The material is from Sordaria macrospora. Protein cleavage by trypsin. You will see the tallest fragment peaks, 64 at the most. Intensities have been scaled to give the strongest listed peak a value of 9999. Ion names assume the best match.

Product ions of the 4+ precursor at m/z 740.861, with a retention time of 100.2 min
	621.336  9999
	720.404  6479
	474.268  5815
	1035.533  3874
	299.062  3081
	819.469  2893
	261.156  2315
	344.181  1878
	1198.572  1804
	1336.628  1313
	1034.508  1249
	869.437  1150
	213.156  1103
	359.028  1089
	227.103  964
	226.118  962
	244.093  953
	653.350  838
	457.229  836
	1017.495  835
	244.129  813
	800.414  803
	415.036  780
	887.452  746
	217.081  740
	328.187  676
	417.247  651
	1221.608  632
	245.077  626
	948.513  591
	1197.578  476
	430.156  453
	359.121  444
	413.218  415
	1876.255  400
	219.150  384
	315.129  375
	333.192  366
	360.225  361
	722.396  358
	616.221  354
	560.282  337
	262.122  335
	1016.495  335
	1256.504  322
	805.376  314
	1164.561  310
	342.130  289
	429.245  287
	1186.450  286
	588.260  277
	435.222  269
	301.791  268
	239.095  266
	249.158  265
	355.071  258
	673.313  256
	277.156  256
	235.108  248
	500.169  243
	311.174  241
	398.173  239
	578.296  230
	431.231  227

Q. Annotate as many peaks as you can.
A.
mz,ion
261.156,y2
360.225,y3
417.247,y4
474.268,y5
621.336,y6
311.174,y6++
720.404,y7
819.469,y8
948.513,y9
1035.533,y10
1221.608,y12
1336.628,y13
213.156,b2
328.187,b3
457.229,b4
653.350,b6
800.414,b7
887.452,b8
1034.508,b9
1197.578,b10
244.129,y2-NH3
869.437,b8-H2O
1016.495,b9-H2O
217.081,int ES
227.103,int EP
235.108,int FS
244.093,int DQ
245.077,int DE
249.158,int YL-CO
277.156,int YL
315.129,int ADQ
342.130,int DEP
359.121,int DQD
398.173,int SFY
430.156,int ADQD
431.231,int PVFS
578.296,int PVFSF

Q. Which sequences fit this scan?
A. LVDEPVFSFYLADQDGESEVVFGGVNK (very high)

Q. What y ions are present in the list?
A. y2, y3, y4, y5, y6, y7, y8, y9, y10, y12 and y13.

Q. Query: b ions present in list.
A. b2, b3, b4, b6, b7, b8, b9 and b10.

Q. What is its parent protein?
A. Peptidase A1 domain-containing protein (SMACR_03712, A0A8S8ZYK3), residues 216 to 242.

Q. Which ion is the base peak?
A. The signal at m/z 621.336 corresponds to y6, namely the last 6 residues (FGGVNK), charge 1+.